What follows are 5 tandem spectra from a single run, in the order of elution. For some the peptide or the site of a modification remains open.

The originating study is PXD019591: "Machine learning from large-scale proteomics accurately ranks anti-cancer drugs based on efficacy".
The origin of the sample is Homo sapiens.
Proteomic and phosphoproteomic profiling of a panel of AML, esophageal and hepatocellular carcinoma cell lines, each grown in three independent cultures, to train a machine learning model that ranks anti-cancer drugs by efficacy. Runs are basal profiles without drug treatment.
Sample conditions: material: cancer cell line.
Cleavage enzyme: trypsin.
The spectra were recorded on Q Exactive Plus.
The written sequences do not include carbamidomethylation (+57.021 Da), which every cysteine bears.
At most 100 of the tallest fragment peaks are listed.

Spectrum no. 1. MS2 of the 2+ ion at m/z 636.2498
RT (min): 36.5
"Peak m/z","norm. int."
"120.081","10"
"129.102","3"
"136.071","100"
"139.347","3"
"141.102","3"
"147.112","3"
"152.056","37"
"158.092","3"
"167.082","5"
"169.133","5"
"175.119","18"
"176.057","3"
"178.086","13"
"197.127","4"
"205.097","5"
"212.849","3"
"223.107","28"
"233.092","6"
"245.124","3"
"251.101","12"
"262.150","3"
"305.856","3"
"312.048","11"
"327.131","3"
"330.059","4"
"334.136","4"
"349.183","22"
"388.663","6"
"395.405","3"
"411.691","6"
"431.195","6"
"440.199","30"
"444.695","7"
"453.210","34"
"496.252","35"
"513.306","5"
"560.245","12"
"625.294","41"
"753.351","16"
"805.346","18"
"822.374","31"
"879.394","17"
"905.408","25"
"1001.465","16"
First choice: YSTS[Phospho]QEFSSR
Match probability: 95%
Also possible: none
Error: -1.3 ppm
Share of listed intensity explained: 38%
Organism: Homo sapiens
Precursor neutral mass: 1270.485 Da
Residues the ladder does not order: Y1-S2, T3-S4
Fragment assignments: [(120.081, "Imm-F"), (158.092, "y1-17"), (175.119, "y1"), (223.107, "a2"), (233.092, "b2-18"), (245.124, "y2-17"), (251.101, "b2"), (262.150, "y2"), (334.136, "b3-18"), (349.183, "y3"), (411.691, "y7-98^2"), (496.252, "y4"), (625.294, "y5"), (753.351, "y6"), (822.374, "y7-98")]

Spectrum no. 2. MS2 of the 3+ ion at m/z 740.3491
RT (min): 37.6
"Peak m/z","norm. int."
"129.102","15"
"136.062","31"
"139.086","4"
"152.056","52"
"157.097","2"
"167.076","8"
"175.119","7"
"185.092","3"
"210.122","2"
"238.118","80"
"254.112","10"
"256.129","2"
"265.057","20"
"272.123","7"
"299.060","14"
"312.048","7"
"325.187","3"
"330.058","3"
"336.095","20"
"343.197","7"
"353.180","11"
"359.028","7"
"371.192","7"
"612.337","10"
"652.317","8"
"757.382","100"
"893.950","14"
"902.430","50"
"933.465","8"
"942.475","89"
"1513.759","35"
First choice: S[Phospho]PAPSSVPLGSEKPSNVSQDR
Match probability: 90%
Also possible: none
Error: -0.6 ppm
Share of listed intensity explained: 76%
Organism: Homo sapiens
Precursor neutral mass: 2218.025 Da
Residues the ladder does not order: S1-P2, S5-V7, P8-L9, G10-K13, P14-D20
Fragment assignments: [(157.097, "int(PS-28)"), (175.119, "y1"), (185.092, "int(PS)"), (238.118, "b3-98"), (254.112, "int(PSS-18)"), (256.129, "int(APS)"), (265.057, "b2"), (272.123, "int(PSS)"), (336.095, "b3"), (353.180, "int(PAPS)"), (371.192, "int(PSSV)"), (612.337, "int(PLGSEK)"), (652.317, "y12^2"), (757.382, "y14^2"), (893.950, "y17^2"), (902.430, "y8"), (933.465, "y18-18^2"), (942.475, "y18^2"), (1513.759, "y14")]

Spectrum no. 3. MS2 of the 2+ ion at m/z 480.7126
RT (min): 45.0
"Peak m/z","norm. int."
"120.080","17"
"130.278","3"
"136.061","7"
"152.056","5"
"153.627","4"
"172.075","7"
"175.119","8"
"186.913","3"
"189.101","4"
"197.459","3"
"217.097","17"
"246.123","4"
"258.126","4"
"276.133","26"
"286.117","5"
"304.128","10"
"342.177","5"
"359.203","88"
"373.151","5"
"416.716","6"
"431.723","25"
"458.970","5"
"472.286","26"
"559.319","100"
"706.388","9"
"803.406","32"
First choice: S[Phospho]SFSLPSR
Match probability: 50%
Also possible: SS[Phospho]FSLPSR 45%
Organism: Homo sapiens
Precursor neutral mass: 959.411 Da
Fragment assignments for the leading candidate: [(120.080, "Imm-F"), (175.119, "y1"), (304.128, "b3-98"), (342.177, "y3-17"), (359.203, "y3"), (431.723, "precursor-98^2"), (472.286, "y4"), (559.319, "y5"), (706.388, "y6")]

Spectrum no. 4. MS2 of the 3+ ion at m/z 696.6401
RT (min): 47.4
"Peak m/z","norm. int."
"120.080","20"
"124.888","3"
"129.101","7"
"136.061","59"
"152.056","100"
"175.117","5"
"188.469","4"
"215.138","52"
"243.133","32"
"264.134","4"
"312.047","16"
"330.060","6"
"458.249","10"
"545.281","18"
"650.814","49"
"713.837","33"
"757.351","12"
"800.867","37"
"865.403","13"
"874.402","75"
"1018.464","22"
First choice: LEFSSGS[Phospho]PGKETNESPWR
Match probability: 95%
Also possible: none
Error: -0.6 ppm
Share of listed intensity explained: 63%
Organism: Homo sapiens
Precursor neutral mass: 2086.898 Da
Residues the ladder does not order: L1-E2, F3-S7, P8-K10, E11-E14, P16-W17
Fragment assignments: [(120.080, "Imm-F"), (175.117, "y1"), (215.138, "a2"), (243.133, "b2"), (458.249, "y3"), (545.281, "y4"), (650.814, "y11^2"), (713.837, "y13-98^2"), (757.351, "y14-98^2"), (800.867, "y15-98^2"), (874.402, "y16-98^2"), (1018.464, "y8")]

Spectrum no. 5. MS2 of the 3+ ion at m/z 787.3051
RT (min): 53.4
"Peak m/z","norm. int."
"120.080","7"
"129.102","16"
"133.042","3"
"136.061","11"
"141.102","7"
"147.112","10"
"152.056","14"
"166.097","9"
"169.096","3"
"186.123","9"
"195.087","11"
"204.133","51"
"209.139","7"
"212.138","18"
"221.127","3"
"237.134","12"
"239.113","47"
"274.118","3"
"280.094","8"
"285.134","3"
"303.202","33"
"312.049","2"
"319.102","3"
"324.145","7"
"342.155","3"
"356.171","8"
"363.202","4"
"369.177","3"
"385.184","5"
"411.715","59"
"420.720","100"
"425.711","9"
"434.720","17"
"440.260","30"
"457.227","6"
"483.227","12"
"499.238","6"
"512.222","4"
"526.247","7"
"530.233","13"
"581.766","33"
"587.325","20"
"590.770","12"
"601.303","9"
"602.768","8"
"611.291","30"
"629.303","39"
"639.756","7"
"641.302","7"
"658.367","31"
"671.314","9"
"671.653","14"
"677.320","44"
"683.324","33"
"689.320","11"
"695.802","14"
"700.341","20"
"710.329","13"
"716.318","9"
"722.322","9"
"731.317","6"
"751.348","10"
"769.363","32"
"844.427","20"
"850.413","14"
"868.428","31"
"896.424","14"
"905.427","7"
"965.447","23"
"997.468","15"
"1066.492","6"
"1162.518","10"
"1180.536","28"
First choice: HTFSGVAS[Phospho]VES[Phospho]SS[Phospho]GEAFHVGK
Match probability: 55%
Also possible: HTFSGVAS[Phospho]VESS[Phospho]S[Phospho]GEAFHVGK 35%; HTFSGVAS[Phospho]VES[Phospho]S[Phospho]SGEAFHVGK 5%
Organism: Bos taurus
Precursor neutral mass: 2358.893 Da
Fragment assignments for the leading candidate: [(120.080, "Imm-F"), (129.102, "y1-18"), (147.112, "y1"), (186.123, "y2-18"), (204.133, "y2"), (239.113, "b2"), (303.202, "y3"), (356.171, "int(AFH)"), (385.184, "b8-98^2"), (434.720, "b9-98^2"), (440.260, "y4"), (457.227, "y9-98^2"), (499.238, "b10-98^2"), (512.222, "b5-18"), (530.233, "b5"), (587.325, "y5"), (601.303, "a6"), (611.291, "b6-18"), (629.303, "b6"), (658.367, "y6"), (700.341, "b7"), (769.363, "b8-98"), (844.427, "y8"), (868.428, "b9-98"), (997.468, "b10-98")]